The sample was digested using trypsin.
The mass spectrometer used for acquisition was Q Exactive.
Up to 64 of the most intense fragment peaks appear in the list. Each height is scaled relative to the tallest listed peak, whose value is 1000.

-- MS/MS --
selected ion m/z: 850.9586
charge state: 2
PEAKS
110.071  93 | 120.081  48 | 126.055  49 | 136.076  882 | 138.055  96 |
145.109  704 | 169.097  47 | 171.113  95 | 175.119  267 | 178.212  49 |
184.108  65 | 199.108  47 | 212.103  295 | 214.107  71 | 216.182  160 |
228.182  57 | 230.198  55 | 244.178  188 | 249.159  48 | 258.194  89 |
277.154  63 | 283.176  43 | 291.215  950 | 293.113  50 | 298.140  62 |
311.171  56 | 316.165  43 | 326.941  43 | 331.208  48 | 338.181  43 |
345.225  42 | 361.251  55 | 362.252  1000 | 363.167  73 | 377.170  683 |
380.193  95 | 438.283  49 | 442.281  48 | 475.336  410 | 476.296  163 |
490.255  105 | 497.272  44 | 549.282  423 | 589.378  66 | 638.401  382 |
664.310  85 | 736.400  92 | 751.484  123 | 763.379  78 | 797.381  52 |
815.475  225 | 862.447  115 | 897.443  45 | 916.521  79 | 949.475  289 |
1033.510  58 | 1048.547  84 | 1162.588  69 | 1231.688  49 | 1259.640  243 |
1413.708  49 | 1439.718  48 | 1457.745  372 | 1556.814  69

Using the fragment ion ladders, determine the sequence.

Taking the precursor at m/z 850.9586 with its charge of 2+, we get a neutral mass of 1699.903 Da.

The y series is read from the C-terminus and starts from water plus a proton (19.018):
y1 175.119: +156.101 = R
y? 549.282: +374.163 = a gap of unknown composition
y? 664.310: +115.028 = D
y? 763.379: +99.069 = V
y? 862.447: +99.068 = V
y? 949.475: +87.028 = S
y? 1048.547: +99.072 = V
y? 1162.588: +114.041 = N
y? 1259.640: +97.052 = P
y? 1457.745: +198.105 = tentatively P + T, order unknown
MH+ exceeds the last y ion by 243.16, corresponding to V with the terminal +144.10

b series from the N-terminal end, starting value H+ (1.007):
b1 244.178: +243.171 = V with the terminal +144.10
b3 442.281: +198.103 = tentatively P + T, order unknown

What the steps support is [+144.1021]-V[198.103 Da]PNVSVVD[374.163 Da]R; they leave the rest open.

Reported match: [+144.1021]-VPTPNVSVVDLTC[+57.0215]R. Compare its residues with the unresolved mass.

198.103: PT, 198.100 by calculation
374.163: LTC[+57.0215], 374.162 by calculation
The whole peptide comes to 1699.905 Da, against 1699.903 measured.

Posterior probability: 0.99
Fragment annotation:
  175.119 y1
  549.282 y4
  664.310 y5
  763.379 y6
  862.447 y7
  949.475 y8
  1048.547 y9
  1162.588 y10
  1259.640 y11
  1457.745 y13
  244.178 b1
  442.281 b3
  216.182 a1
  311.171 int. PNV
  497.272 int. PNVSV
  145.109 cleaved tag